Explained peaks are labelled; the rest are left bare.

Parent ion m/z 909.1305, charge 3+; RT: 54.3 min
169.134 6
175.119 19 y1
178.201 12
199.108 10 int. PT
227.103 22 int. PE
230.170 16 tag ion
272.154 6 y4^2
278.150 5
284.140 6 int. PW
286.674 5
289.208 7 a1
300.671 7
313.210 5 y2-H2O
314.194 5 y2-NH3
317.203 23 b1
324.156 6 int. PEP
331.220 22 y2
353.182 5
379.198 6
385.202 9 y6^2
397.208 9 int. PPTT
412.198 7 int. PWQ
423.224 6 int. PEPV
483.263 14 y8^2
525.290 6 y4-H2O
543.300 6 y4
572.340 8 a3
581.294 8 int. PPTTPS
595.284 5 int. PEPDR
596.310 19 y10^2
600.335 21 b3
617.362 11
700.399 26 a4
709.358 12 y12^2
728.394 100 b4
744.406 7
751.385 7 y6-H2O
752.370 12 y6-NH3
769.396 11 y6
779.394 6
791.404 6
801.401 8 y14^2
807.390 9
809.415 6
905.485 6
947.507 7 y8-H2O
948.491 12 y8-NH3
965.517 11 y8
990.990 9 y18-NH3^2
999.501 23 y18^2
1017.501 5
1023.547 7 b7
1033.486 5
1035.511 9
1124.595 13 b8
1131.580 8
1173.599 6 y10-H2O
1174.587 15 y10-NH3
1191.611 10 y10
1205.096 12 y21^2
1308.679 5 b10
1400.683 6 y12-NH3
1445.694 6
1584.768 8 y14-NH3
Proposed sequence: (tmt)-SPWQPPTTPSPEPEPVPEPDRR - 99%
Mods: a TMT 6/10/11-plex tag on the N-terminus | Calculated monoisotopic mass: 2724.3710 Da | Precursor mass error: -0.5 ppm | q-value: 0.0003 | Protein match: Protein-glutamine gamma-glutamyltransferase K (Tgm1, A0A0R4J293) | Position in protein: 14-35 | Observed mass: 2724.370 Da

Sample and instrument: Species: Mus musculus. Sample details: run type: fraction series; material: liver; genotype: Hlcs floxed; time: 24 h fasted; tmt mix: eGFP-injected control and iCre-injected Hlcs liver knockout; fraction: 15. Digested with trypsin. The instrument in this experiment was Orbitrap Fusion Lumos; ions were fragmented by HCD.